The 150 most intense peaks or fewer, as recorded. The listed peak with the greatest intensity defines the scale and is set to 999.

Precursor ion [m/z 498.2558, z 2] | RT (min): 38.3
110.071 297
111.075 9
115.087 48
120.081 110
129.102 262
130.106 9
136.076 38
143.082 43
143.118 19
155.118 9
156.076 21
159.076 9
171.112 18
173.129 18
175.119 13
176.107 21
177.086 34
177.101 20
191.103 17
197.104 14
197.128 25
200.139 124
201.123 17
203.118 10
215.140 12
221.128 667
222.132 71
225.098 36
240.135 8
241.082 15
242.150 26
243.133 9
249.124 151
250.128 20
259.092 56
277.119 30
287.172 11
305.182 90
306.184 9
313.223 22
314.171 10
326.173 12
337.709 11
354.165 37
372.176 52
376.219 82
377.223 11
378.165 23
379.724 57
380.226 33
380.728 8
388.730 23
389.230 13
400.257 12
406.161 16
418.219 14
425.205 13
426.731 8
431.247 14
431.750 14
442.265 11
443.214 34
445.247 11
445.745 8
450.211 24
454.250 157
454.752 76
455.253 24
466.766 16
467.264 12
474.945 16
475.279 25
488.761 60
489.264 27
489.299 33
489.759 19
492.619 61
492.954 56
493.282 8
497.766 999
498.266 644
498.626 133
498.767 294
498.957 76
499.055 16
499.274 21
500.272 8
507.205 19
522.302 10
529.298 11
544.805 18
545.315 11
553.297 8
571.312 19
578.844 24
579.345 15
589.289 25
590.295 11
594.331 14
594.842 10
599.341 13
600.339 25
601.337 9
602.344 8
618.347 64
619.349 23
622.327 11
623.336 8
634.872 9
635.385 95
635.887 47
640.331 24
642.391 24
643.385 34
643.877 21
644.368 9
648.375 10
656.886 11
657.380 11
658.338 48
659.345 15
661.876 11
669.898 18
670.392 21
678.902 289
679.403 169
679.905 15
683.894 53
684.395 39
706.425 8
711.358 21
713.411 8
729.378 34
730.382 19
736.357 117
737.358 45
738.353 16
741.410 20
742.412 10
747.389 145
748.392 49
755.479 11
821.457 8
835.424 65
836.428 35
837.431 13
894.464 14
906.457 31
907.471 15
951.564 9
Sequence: TFEEIAKSA [0.99]
Modifications: none | Precursor mass error: -0.1 ppm | Intensity explained: 25% | Bond coverage: 8 of 8 | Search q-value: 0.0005 | Source protein: 26S proteasome non-ATPase regulatory subunit 13 (PSMD13, Q9UNM6) | Location: 292-300 | Species: Homo sapiens | Order not fixed by the main ion series: none
Fragment ions:
177.086: y(2)
305.182: y(3)
376.219: y(4)
489.299: y(5)
618.347: y(6)
747.389: y(7)
894.464: y(8)
249.124: b(2)
378.165: b(3)
507.205: b(4)
906.457: b(8)
159.076: y(2)-H2O
287.172: y(3)-H2O
600.339: y(6)-H2O
729.378: y(7)-H2O
221.128: a(2)
313.223: internal IAK
314.171: internal EIA
354.165: internal EEI-H2O
372.176: internal EEI
400.257: internal IAKS
406.161: internal FEE
442.265: internal EIAK
443.214: internal EEIA
120.081: immonium F
222.132: a(2) iso1
250.128: b(2) iso1
306.184: y(3) iso1
377.223: y(4) iso1
601.337: y(6)-H2O iso1
619.349: y(6) iso1
730.382: y(7)-H2O iso1
748.392: y(7) iso1

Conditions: The study covers Escherichia coli and Homo sapiens. Experimental condition: strain: A549; material: cells. The spectra come from peptides that were not subjected to protease digestion. Recorded with HCD fragmentation (instrument: Orbitrap Exploris 480).